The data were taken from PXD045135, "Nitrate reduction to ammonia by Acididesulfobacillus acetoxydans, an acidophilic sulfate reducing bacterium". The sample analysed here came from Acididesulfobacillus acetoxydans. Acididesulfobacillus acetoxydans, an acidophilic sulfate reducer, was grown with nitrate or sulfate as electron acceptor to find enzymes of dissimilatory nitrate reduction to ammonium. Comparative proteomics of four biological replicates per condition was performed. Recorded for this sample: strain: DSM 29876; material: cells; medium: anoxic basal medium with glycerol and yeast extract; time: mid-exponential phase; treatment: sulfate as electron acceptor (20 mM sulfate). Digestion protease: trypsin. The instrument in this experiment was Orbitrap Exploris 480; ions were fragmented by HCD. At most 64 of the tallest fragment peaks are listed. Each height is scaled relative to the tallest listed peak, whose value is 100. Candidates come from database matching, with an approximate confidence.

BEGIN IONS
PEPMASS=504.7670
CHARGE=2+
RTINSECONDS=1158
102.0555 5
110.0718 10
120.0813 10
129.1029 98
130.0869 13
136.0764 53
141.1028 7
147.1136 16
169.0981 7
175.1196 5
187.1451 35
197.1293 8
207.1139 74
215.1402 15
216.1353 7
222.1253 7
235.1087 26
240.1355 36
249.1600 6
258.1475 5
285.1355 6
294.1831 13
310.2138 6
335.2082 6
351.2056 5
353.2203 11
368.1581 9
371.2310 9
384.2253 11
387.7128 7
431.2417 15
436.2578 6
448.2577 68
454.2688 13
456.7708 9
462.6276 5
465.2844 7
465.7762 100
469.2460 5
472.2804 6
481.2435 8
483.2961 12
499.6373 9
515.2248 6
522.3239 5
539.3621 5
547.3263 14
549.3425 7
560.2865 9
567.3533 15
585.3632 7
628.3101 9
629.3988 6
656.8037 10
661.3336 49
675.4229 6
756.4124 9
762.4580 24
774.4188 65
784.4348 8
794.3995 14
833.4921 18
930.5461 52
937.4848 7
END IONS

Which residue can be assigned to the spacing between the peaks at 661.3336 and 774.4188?
They sit 113.0852 apart, and that matches leucine or isoleucine (L/I) (residue mass 113.0841).

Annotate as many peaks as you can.
147.1136 -> y1+ +K, 294.1831 -> y2+ +F, 431.2417 -> y3+ +H, 560.2865 -> y4+ +E, 661.3336 -> y5+ +T, 774.4188 -> y6+ +L, 387.7128 -> y6++, 937.4848 -> y7+ +Y, 469.2460 -> y7++, 235.1087 -> b2+ +AY, 129.1029 -> y1-H2O+, 130.0869 -> y1-NH3+, 756.4124 -> y6-H2O+, 207.1139 -> a2+, 368.1581 -> TEH internal, 481.2435 -> LTEH internal, 515.2248 -> TEHF internal, 102.0555 -> imm(E), 110.0718 -> imm(H), 120.0813 -> imm(F), 136.0764 -> imm(Y)

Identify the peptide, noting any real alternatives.
1) AYLTEHFK, probability 99%

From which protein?
Small ribosomal subunit protein uS15 (rpsO, A0A8S0VY29), residues 36 to 43.

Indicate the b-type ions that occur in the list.
b2.

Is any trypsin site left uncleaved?
No.

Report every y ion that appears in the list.
y1, y2, y3, y4, y5, y6 and y7.